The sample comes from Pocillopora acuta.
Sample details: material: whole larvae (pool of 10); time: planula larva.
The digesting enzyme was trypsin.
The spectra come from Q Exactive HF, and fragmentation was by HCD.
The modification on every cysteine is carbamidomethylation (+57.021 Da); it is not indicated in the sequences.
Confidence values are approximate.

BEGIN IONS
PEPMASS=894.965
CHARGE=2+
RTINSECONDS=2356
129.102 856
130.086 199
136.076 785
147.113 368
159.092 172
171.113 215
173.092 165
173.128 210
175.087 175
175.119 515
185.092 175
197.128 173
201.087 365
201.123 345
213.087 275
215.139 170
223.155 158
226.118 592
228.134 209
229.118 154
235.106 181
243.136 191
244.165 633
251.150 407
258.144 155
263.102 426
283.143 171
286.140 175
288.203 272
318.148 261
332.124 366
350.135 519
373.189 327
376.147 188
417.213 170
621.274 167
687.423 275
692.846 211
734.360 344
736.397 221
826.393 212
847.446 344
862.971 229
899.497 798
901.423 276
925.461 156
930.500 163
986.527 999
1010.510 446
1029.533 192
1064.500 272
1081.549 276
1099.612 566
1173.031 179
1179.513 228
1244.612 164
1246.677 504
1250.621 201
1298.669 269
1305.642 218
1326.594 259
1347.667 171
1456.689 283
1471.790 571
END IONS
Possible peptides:
#1 LGM[Oxidation]PQFLSPDAQSLLR (firm, 99%)
PTMs: oxidation on M3; Formula: C79H129N21O24S; Calculated monoisotopic mass: 1787.9240 Da; Matched intensity: 28%; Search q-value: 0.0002; Order not fixed by the main ion series: L1-G2, P4-Q5, P9-L14
What each peak is:
b2	171.113
y1	175.119
y2	288.203
b3	318.148
internal PQF	373.189
y13^2	736.397
prec-CH4SO^2	862.971
y8	899.497
y9	986.527
y10	1099.612
y11	1246.677
y13	1471.790